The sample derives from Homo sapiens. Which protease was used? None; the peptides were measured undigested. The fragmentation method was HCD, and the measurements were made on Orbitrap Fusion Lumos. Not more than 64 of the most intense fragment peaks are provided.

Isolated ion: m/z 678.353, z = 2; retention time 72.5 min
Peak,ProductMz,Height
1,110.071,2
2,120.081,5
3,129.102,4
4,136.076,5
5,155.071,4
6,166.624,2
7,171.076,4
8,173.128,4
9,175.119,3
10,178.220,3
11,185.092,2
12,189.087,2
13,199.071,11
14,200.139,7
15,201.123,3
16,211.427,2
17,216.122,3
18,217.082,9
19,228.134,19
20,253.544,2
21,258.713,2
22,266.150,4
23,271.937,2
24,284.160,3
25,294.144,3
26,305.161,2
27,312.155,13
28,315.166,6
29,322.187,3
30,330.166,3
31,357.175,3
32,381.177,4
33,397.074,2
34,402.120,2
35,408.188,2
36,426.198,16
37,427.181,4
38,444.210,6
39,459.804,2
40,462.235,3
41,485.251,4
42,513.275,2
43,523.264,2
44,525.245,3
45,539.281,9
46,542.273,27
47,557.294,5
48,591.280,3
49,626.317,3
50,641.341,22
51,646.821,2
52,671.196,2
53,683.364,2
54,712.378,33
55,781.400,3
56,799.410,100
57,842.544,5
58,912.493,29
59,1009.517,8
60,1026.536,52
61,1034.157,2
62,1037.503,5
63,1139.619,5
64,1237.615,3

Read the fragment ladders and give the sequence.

The 2+ precursor ion, m/z 678.353, has neutral mass 1354.691 Da.

y ladder, starting at 19.018 for water plus a proton, read from the C-terminus:
y1 175.119: +156.101 = R
y2 322.187: +147.068 = F
y3 485.251: +163.064 = Y
y4 542.273: +57.022 = G
y5 641.341: +99.068 = V
y6 712.378: +71.037 = A
y7 799.410: +87.032 = S
y8 912.493: +113.083 = L/I
y9 1026.536: +114.043 = N
y10 1139.619: +113.083 = L/I
The last y ion falls 216.08 short of MH+, which corresponds to a gap, perhaps C + L/I, or D + T, or E + S

Reading from the N-terminal end, the b series starts at a proton (1.007):
b2 217.082: +216.075 = a gap, perhaps C + L/I, or D + T, or E + S
b3 330.166: +113.084 = L/I
b4 444.210: +114.044 = N
b5 557.294: +113.084 = L/I

So far the sequence reads <216.075>LNLSAVGYFR, with masses in place of the unread parts. L = Leu or Ile.

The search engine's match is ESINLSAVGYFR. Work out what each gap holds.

216.075 Da is ES, whose residues add up to 216.075.
The whole peptide comes to 1354.688 Da, against 1354.691 measured.

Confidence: 99%
Ions assigned:
ion	m/z
immonium F	120.08
immonium Y	136.08
internal-SI-28	173.13
y1	175.12
a2	189.09
b2-18	199.07
internal-IN-28	200.14
internal-SI	201.12
b2	217.08
internal-IN	228.13
y2-17	305.16
b3-18	312.16
internal-SIN	315.17
y2	322.19
b3	330.17
b4-18	426.20
b4-17	427.18
b4	444.21
y3	485.25
y4-17	525.25
b5-18	539.28
y4	542.27
b5	557.29
b6-18	626.32
y5	641.34
y6	712.38
y7-18	781.40
y7	799.41
y8	912.49
y9-17	1009.52
y9	1026.54
y10	1139.62